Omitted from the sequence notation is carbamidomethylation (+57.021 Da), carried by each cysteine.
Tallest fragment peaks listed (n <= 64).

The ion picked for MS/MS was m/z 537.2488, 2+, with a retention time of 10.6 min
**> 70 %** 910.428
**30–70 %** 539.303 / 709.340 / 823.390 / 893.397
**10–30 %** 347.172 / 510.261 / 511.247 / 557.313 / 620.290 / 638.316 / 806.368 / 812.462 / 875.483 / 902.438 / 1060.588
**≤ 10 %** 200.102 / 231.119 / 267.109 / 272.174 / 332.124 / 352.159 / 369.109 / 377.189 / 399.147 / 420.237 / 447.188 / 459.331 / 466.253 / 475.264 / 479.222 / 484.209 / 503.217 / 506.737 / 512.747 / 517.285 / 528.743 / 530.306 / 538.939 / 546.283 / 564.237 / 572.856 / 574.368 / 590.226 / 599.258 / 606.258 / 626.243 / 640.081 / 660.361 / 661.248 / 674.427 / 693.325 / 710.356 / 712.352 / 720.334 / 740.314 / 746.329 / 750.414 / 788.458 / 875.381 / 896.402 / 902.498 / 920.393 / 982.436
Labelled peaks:
| m/z | ion |
|---|---|
| 510.261 | y(4)+ |
| 638.316 | y(5)+ +Q |
| 709.340 | y(6)+ +A |
| 823.390 | y(7)+ +N |
| 910.428 | y(8)+ +S |
| 564.237 | b(5)+ |
| 806.368 | y(7)-NH3+ |
| 893.397 | y(8)-NH3+ |
| 528.743 | precursor-NH3++ |
| 200.102 | internal-AQ |
Candidate sequences: {"YSNAQYEAK": 0.99}
Modifications: none
Monoisotopic mass: 1072.4825 Da
Precursor error: +0.5 ppm
Matched intensity: 42%
Backbone bonds with an ion: 5 of 8

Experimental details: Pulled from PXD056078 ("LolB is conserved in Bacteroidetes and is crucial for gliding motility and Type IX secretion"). Origin (species): Flavobacterium johnsoniae. Proteins were digested with trypsin. Instrument of acquisition: timsTOF Pro.